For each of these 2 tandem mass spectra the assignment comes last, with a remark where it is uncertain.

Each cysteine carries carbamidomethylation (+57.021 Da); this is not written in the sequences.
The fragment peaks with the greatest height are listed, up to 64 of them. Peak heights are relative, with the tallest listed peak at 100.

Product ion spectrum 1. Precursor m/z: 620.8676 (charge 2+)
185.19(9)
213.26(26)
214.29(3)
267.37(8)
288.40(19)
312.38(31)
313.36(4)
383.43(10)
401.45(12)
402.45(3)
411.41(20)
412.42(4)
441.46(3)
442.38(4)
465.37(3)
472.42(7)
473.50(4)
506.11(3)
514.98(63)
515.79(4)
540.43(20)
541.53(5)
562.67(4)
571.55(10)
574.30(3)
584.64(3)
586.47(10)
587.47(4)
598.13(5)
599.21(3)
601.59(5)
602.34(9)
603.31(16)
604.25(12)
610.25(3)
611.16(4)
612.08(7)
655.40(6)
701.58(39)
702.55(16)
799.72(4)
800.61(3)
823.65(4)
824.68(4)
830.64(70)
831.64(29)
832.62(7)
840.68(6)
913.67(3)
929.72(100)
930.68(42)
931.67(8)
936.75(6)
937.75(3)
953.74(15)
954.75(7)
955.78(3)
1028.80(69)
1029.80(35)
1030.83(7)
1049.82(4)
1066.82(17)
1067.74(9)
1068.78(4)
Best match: RGNIVYIHIR
Posterior probability: 85%
Alternative assignments: RGNIVYHIIR (5%)
Formula: C56H93N19O13
Monoisotopic mass: 1239.7200 Da
Matched intensity: 19%
Bonds covered: 6 of 9
Protein: SANT and BTB domain regulator of class switch recombination (SANBR, Q6NSI8)
Neutral mass: 1239.721 Da
Interpreted peaks, assuming the first:
b2	214.29
y2	288.40
b4	441.46
b5	540.43
b5 M+1	541.53
p-H2O 2+	612.08
y5	701.58
y5 M+1	702.55
y7	913.67
b8-NH3	936.75
b8-NH3 M+1	937.75
b8	953.74
b8 M+1	954.75
b9-NH3	1049.82
b9	1066.82

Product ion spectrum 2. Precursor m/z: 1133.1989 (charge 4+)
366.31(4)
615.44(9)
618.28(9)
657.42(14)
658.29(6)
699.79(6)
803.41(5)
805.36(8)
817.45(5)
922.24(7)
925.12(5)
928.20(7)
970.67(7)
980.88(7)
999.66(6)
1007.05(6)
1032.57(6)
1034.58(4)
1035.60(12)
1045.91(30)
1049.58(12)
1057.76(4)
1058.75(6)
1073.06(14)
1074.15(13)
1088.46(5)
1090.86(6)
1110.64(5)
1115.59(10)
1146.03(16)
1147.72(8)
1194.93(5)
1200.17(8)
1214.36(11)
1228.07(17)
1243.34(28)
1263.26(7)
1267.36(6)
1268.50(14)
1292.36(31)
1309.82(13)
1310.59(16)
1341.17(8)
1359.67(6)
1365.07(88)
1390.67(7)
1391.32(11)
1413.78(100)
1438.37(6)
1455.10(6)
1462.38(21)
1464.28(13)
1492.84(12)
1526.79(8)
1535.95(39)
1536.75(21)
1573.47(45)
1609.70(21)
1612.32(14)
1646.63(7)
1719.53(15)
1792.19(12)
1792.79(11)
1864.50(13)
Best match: not identified
Neutral mass: 4528.766 Da

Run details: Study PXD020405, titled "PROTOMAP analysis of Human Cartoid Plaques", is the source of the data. Sample: Homo sapiens. Conditions of this sample: material: carotid atherosclerotic plaque tissue; clinical group: carotid atherosclerosis; method: SDS-PAGE in-gel tryptic digest, label-free LC-MS/MS; fraction: gel band 17. enzyme=trypsin. Note that fragmentation was by CID. Fragment tolerance: 0.5 m/z.